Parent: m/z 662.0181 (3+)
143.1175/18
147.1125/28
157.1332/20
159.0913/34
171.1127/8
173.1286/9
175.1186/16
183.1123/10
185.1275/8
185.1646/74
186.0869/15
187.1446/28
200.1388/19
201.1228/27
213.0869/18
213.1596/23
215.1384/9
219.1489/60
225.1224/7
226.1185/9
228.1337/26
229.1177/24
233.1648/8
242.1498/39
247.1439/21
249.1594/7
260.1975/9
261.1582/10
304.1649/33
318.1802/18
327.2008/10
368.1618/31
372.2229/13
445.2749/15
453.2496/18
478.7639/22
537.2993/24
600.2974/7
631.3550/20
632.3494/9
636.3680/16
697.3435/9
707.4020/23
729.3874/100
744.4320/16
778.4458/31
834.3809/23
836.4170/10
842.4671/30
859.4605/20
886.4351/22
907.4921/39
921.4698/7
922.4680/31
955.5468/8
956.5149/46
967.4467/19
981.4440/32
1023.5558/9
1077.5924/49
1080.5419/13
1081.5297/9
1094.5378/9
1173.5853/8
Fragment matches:
y1 147.1125
y2 260.1975
y4 445.2749
y5 631.3550
y6 744.4320
y7 859.4605
y8 956.5149
y8 2+ 478.7639
y15 2+ 886.4351
b2 213.1596
b3 327.2008
b5-H2O 537.2993
a2 185.1646
W immonium 159.0913
Top candidate: VINLDKESEPDIWNAIK, 99%
PTMs: none; Formula: C89H142N22O29; Precursor mass error: +0.6 ppm; Intensity explained: 26%; Cleavages seen: 9 of 16; Observed mass: 1983.032 Da; Stretches of unproven order: V1-I2, L4-E9, N14-A15
Apparently also in the isolation window: YGFLLPESQIR (2+), giving y1 175.1186, b3 368.1618, y6 729.3874, y7 842.4671, y8 955.5468

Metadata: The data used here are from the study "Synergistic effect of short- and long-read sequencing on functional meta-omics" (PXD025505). Proteins co-extracted from frozen feces (Qiagen AllPrep, APP buffer precipitation); 1 µg run into one SDS gel band, in-gel reduction, alkylation and trypsin digestion; nanoLC-MS/MS with a 120 min gradient on a Q Exactive HF, data-dependent top-10. The sample: organism: human gut metagenome; material: feces; clinical group: healthy; extract: protein fraction from sequential DNA/RNA/protein extraction, in-gel tryptic digest. The digest was prepared with trypsin. The instrument used was Q Exactive HF.